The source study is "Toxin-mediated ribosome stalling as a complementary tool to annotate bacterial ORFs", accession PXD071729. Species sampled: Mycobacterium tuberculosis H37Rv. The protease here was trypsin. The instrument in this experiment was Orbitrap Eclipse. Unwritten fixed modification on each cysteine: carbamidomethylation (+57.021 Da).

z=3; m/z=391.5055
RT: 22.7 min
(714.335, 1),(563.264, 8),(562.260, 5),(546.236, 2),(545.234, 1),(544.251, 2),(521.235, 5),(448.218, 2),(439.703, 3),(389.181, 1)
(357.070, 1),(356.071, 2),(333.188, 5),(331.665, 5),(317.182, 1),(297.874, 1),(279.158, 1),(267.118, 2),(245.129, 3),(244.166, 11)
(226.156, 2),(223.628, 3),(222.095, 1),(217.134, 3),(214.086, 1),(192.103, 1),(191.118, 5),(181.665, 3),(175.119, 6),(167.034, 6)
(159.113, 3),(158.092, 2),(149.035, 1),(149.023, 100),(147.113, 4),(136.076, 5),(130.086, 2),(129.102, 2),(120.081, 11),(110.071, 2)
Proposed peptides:
  MYTDTDRDR, confident
Mods: none | Matched intensity: 15% | Backbone bonds with an ion: 6 of 8 | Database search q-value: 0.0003 | Protein's organism: Mycobacterium tuberculosis | Order not shown by the fragments: T5-D6, R7-D8
Fragment annotation: [(136.076, "immonium Y"), (158.092, "y1-NH3"), (175.119, "y1"), (223.628, "y3^2"), (267.118, "a2"), (331.665, "y5^2"), (389.181, "y6^2"), (439.703, "y7^2"), (521.235, "y8^2"), (544.251, "y4-NH3")]